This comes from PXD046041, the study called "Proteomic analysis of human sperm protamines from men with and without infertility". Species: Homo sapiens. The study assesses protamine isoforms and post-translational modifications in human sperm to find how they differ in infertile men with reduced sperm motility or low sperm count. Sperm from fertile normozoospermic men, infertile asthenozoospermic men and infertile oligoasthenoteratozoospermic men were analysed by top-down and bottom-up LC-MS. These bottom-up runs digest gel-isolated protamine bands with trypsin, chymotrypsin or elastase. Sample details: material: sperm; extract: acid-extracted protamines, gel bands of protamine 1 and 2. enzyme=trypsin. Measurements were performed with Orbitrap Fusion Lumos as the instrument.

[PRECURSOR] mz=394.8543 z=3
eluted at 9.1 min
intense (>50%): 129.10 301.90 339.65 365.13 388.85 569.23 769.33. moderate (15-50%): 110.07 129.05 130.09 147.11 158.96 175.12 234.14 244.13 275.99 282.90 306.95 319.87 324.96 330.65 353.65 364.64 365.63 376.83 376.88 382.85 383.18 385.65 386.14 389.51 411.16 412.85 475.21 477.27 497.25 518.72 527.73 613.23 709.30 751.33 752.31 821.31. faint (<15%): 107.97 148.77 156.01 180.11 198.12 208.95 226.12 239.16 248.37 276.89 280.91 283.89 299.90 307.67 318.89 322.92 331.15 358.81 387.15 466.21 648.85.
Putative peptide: [-17.0265]-QEGRDHDKSK (0.95)
Modified residues: cyclisation to pyroglutamate on the N-terminus
Formula: C47H75N17O19
Backbone bonds with an ion: 5 of 9
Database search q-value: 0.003
Measured neutral mass: 1181.541 Da
Order taken from the database: Q1-D5
What each peak is: y1 +K at 147.11, y2 +S at 234.14, y4 +DK at 477.27, y5^2 +H at 307.67, b5 at 569.23, b6^2 +H at 353.65, b7 +D at 821.31, b7^2 at 411.16, b8^2 +K at 475.21, b9^2 +S at 518.72, y1-18 at 129.10, y1-17 at 130.09, b8-18^2 at 466.21, p-18^3 at 388.85, imm H at 110.07